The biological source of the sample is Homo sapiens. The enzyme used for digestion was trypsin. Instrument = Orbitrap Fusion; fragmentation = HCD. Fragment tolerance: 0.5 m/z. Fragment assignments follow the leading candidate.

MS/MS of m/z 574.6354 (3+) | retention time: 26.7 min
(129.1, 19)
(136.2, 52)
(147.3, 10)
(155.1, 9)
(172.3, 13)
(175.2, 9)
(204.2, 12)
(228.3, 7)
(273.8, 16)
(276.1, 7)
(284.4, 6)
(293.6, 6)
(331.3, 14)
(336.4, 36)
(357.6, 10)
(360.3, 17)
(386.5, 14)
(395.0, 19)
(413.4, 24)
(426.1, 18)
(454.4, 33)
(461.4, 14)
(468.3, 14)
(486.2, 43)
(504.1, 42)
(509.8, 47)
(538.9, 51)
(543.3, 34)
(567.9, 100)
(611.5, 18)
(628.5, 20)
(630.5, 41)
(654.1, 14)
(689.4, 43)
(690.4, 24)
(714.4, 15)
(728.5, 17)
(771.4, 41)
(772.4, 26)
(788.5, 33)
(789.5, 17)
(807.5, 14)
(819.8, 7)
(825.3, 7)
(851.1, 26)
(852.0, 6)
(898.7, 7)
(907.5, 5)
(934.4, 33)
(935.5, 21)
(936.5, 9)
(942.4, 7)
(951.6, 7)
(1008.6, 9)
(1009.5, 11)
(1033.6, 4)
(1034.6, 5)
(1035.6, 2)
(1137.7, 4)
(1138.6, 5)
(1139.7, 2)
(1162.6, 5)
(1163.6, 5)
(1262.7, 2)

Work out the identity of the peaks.
- 147.3: y1
- 204.2: y2
- 461.4: y4
- 689.4: y6
- 395.0: y7 2+
- 951.6: y8
- 1008.6: y9
- 1137.7: y10
- 454.4: b4
- 714.4: b6
- 771.4: b7
- 386.5: b7 2+
- 934.4: b8
- 1033.6: b9
- 1162.6: b10
- 543.3: y5-NH3
- 129.1: a1 or y1-H2O
- 788.5: y7 or b14 2+
- 136.2: immonium Y
- 690.4: y6 isotope
- 772.4: b7 isotope
- 935.5: b8 isotope

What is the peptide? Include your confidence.
RTPVMEGYVEVKEGK
Est. probability: 99%